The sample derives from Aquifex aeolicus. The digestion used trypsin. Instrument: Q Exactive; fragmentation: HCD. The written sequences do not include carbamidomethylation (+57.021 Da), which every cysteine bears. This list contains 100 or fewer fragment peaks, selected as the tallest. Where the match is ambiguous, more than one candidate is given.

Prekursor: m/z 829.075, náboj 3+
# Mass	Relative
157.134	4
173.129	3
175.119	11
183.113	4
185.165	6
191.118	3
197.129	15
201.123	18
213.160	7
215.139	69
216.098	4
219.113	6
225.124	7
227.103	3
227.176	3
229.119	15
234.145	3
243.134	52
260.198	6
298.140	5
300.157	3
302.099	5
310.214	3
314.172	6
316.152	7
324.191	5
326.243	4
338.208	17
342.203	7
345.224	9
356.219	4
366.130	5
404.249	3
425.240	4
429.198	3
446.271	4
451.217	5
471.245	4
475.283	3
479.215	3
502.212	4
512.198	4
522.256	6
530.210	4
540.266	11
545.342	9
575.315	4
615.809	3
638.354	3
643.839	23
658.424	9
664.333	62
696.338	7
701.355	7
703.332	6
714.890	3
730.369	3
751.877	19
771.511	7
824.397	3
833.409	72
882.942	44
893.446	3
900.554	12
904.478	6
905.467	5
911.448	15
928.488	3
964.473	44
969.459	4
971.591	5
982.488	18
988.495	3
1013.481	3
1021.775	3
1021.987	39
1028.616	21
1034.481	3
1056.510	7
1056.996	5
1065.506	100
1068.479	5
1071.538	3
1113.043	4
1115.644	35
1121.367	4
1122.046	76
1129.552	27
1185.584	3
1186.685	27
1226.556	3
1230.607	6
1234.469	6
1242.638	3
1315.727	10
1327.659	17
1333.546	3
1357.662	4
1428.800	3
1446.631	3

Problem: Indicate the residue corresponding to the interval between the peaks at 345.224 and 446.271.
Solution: The spacing of 101.047 matches threonine (T), whose residue mass is 101.048.

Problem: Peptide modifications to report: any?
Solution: Modifications to report: none.

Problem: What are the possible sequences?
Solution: EILSDYVYTDRPESLEETLGR
Confidence: 99%

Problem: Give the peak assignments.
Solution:
  175.12 y1+
  345.22 y3+
  446.27 y4+
  575.32 y5+
  904.48 y8+
  643.84 y11++
  701.36 y12++
  751.88 y13++
  833.41 y14++
  882.94 y15++
  964.47 y16++
  1021.99 y17++
  1065.51 y18++
  1122.05 y19++
  243.13 b2+
  356.22 b3+
  824.40 y14-H2O++
  1013.48 y17-NH3++
  1057.00 y18-NH3++
  1113.04 y19-H2O++
  225.12 b2-H2O+
  338.21 b3-H2O+
  425.24 b4-H2O+
  540.27 b5-H2O+
  703.33 b6-H2O+
  215.14 a2+
  173.13 int LS-CO
  183.11 int LS-H2O
  201.12 int LS
  227.10 int PE
  227.18 int IL
  298.14 int LSD-H2O
  316.15 int LSD
  366.13 int SDY
  479.22 int LSDY